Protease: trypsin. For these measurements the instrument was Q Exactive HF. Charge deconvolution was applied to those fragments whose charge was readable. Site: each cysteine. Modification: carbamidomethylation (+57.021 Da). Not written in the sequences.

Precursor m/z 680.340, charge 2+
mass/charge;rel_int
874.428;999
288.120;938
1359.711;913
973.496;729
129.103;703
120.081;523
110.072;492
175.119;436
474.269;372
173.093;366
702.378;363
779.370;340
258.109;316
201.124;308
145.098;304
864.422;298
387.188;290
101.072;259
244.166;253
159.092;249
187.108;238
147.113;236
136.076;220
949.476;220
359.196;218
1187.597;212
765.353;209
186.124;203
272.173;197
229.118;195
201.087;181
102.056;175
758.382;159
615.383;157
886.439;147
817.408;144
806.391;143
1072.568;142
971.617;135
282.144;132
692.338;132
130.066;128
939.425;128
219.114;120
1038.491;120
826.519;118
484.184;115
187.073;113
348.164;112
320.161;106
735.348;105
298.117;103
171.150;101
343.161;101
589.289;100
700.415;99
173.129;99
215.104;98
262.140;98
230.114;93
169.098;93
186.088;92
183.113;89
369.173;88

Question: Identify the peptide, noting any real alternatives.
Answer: TADVVGDIDLGER, high, 99%

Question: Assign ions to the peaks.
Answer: [(102.056, "E immonium"), (145.098, "a_2"), (173.093, "b_2"), (175.119, "y_1"), (288.120, "b_3"), (359.196, "a_4"), (387.188, "b_4"), (474.269, "y_4"), (702.378, "y_6"), (817.408, "y_7"), (874.428, "y_8"), (973.496, "y_9"), (1072.568, "y_10"), (1187.597, "y_11")]

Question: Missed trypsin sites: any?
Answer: No missed sites.

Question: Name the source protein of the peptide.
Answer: Elongation factor Tu (tufA, A0ABY3ZE82), residues 332 to 344.

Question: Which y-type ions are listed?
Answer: y1, y4, y6, y7, y8, y9, y10 and y11.